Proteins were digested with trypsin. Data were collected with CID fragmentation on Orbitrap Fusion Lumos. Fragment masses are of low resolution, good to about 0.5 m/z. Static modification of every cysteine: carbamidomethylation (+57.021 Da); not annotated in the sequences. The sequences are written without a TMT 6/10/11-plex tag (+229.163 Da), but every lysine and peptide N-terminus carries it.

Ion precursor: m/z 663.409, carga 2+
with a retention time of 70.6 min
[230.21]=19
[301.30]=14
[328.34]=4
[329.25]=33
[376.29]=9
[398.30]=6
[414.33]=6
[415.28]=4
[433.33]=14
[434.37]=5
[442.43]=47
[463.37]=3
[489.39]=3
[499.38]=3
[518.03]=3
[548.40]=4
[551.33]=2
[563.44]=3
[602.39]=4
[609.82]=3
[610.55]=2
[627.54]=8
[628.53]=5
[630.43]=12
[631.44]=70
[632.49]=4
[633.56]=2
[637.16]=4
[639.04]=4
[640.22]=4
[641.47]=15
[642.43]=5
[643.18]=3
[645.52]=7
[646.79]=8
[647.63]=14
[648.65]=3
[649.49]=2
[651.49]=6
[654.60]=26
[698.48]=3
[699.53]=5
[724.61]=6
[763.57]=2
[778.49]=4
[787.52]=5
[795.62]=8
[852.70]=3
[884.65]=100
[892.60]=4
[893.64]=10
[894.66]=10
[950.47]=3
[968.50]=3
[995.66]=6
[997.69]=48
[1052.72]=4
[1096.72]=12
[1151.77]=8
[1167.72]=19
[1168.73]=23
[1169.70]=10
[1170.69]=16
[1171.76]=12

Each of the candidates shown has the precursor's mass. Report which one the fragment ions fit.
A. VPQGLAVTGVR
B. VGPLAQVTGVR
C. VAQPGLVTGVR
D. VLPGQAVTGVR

D, i.e. VLPGQAVTGVR.

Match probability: 0.99
Fragment annotation: 602.39 y6, 787.52 y8, 884.65 y9, 997.69 y10, 499.38 y10(2+), 329.25 b1, 442.43 b2, 724.61 b5, 795.62 b6, 894.66 b7, 995.66 b8, 1052.72 b9, 1151.77 b10, 778.49 b6-17, 301.30 a1, 654.60 parent-18(2+)